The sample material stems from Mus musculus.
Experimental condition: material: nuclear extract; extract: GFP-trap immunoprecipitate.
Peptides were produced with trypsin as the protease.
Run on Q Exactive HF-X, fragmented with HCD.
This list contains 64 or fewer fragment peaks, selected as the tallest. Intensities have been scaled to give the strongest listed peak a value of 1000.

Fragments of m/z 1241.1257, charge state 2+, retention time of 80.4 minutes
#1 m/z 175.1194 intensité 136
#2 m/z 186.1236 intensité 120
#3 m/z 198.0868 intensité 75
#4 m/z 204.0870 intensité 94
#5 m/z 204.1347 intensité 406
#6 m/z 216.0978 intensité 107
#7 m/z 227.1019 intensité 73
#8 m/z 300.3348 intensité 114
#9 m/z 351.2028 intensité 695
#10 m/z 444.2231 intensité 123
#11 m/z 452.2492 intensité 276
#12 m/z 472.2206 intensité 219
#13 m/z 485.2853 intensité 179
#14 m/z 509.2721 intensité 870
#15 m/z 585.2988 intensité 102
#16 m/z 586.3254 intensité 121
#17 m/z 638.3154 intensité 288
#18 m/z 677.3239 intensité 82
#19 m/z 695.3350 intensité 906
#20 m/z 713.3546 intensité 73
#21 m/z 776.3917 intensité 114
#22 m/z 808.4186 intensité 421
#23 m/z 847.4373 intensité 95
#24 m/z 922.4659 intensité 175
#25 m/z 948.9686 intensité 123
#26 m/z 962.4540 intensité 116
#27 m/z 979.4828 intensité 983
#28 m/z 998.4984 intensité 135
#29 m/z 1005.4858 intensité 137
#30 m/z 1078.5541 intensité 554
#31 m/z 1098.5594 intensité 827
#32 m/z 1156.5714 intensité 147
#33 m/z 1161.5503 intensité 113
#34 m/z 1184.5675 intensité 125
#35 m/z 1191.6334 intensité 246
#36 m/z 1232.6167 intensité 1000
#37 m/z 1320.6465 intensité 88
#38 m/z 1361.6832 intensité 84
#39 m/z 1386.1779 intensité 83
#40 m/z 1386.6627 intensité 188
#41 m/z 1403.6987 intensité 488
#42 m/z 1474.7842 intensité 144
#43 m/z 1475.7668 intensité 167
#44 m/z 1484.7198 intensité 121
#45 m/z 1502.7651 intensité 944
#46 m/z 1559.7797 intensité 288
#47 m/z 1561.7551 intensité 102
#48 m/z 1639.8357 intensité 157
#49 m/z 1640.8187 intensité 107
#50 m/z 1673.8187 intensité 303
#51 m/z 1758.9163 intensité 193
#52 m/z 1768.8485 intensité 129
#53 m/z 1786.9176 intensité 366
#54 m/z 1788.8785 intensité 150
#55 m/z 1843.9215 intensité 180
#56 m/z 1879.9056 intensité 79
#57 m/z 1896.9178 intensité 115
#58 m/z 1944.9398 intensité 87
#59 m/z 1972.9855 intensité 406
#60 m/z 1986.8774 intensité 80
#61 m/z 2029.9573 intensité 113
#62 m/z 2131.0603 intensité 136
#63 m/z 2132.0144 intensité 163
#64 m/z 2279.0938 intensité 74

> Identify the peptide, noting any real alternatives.
IGDWLQERYEIVGNLGEGTFGK
Chance of being right: 0.99
Other contenders: none found

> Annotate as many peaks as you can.
| m/z | ion |
|---|---|
| 186.1236 | y2-18 |
| 204.1347 | y2 |
| 351.2028 | y3 |
| 444.2231 | a4 |
| 452.2492 | y4 |
| 472.2206 | b4 |
| 509.2721 | y5 |
| 585.2988 | b5 |
| 638.3154 | y6 |
| 677.3239 | y7-18 |
| 695.3350 | y7 |
| 713.3546 | b6 |
| 808.4186 | y8 |
| 922.4659 | y9 |
| 948.9686 | y17(2+) |
| 962.4540 | y10-17 |
| 979.4828 | y10 |
| 998.4984 | b8 |
| 1078.5541 | y11 |
| 1098.5594 | y19(2+) |
| 1161.5503 | b9 |
| 1184.5675 | y21(2+) |
| 1191.6334 | y12 |
| 1232.6167 | prec-17(2+) |
| 1386.6627 | b11-17 |
| 1403.6987 | b11 |
| 1502.7651 | b12 |
| 1559.7797 | b13 |
| 1639.8357 | y15 |
| 1673.8187 | b14 |
| 1758.9163 | a15 |
| 1786.9176 | b15 |
| 1843.9215 | b16 |
| 1879.9056 | y17-17 |
| 1896.9178 | y17 |
| 1972.9855 | b17 |
| 2029.9573 | b18 |
| 2131.0603 | b19 |

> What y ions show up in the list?
y2, y3, y4, y5, y6, y7, y8, y9, y10, y11, y12, y15, y17, y19 and y21.

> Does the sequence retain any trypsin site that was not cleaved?
Total missed: 1 (after R8).

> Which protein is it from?
Dual specificity protein kinase CLK3 (Clk3, O35492), residues 148 to 169.